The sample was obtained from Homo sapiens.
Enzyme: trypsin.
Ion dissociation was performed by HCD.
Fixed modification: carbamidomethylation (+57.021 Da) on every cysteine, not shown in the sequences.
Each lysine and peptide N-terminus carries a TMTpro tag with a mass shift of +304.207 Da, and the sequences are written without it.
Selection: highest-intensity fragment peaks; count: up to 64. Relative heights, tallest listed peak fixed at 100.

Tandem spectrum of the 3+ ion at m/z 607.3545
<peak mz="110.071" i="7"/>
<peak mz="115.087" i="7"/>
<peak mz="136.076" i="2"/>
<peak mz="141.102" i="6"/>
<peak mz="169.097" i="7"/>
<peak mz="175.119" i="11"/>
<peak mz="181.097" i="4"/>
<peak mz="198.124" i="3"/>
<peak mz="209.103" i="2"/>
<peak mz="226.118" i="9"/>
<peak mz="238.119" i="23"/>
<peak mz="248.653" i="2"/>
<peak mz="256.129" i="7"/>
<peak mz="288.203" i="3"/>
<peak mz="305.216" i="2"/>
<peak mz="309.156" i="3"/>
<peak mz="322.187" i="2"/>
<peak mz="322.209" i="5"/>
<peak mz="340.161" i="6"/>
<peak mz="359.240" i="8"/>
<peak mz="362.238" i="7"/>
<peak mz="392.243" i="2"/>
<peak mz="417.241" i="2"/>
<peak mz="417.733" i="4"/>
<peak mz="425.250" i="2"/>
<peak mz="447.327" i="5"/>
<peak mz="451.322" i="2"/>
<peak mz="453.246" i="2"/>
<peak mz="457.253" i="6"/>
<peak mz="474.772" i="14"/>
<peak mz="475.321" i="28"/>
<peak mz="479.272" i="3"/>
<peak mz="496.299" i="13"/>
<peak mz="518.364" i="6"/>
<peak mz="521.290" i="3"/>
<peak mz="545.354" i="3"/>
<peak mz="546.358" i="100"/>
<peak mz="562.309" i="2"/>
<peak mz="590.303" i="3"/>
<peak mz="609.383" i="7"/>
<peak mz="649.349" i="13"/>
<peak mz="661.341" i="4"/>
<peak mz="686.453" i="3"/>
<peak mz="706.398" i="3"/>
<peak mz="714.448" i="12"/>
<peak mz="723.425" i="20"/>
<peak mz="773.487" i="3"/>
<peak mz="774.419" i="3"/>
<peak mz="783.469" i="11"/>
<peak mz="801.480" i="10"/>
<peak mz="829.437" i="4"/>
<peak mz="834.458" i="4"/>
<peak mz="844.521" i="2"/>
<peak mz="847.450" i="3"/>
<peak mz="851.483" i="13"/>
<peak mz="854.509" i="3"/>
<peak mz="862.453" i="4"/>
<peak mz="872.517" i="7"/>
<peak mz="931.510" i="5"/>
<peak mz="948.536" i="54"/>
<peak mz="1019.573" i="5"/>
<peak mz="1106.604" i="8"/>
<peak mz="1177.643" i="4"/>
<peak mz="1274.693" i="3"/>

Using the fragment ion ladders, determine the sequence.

The precursor appears at m/z 607.3545 with charge 3+; its neutral mass is 1819.042 Da.

y series, read from the C-terminus, starting from water plus a proton (19.018):
y1 175.119: +156.101 = R
y2 288.203: +113.084 = L/I
y3 359.240: +71.037 = A
y4 496.299: +137.059 = H
y5 609.383: +113.084 = L/I
y6 723.425: +114.042 = N
y7 851.483: +128.058 = Q
y8 948.536: +97.053 = P
y9 1019.573: +71.037 = A
y10 1106.604: +87.031 = S
y11 1177.643: +71.039 = A
y12 1274.693: +97.050 = P
From the last y ion to the whole peptide (MH+): 545.36 = a gap consistent with L/I + Q, after taking off the terminal +304.21

For the b series, read from the N-terminus and start from a proton (1.007):
b1 362.238: +361.231 = G with the terminal +304.21
b2 475.321: +113.083 = L/I
b3 546.358: +71.037 = A
b5 714.448: +168.090 = a gap consistent with A + P
b6 801.480: +87.032 = S
b7 872.517: +71.037 = A

The sequence assigned to this spectrum is GLAPASAPQNLHAIR, and its computed mass is 1819.039 Da. The masses do not tell L from I, so that choice is not read from the ladders.

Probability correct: 99%
Fragment matches:
110.071 → imm. H
141.102 → internal AP-CO
169.097 → internal AP
175.119 → y1
198.124 → internal PQ-CO
209.103 → internal HA
226.118 → internal PQ
238.119 → internal PAS-H2O
248.653 → y4^2+
256.129 → internal PAS
288.203 → y2
305.216 → tag ion
322.187 → internal LHA
340.161 → internal PQN
359.240 → y3
362.238 → b1
417.733 → y7-NH3^2+
447.327 → a2
453.246 → internal PQNL
474.772 → y8^2+
475.321 → b2
479.272 → y4-NH3
496.299 → y4
518.364 → a3
546.358 → b3
590.303 → internal PQNLH
609.383 → y5
661.341 → internal PQNLHA
686.453 → a5
706.398 → y6-NH3
714.448 → b5
723.425 → y6
773.487 → a6
783.469 → b6-H2O
801.480 → b6
834.458 → y7-NH3
844.521 → a7
851.483 → y7
854.509 → b7-H2O
872.517 → b7
931.510 → y8-NH3
948.536 → y8
1019.573 → y9
1106.604 → y10
1177.643 → y11
1274.693 → y12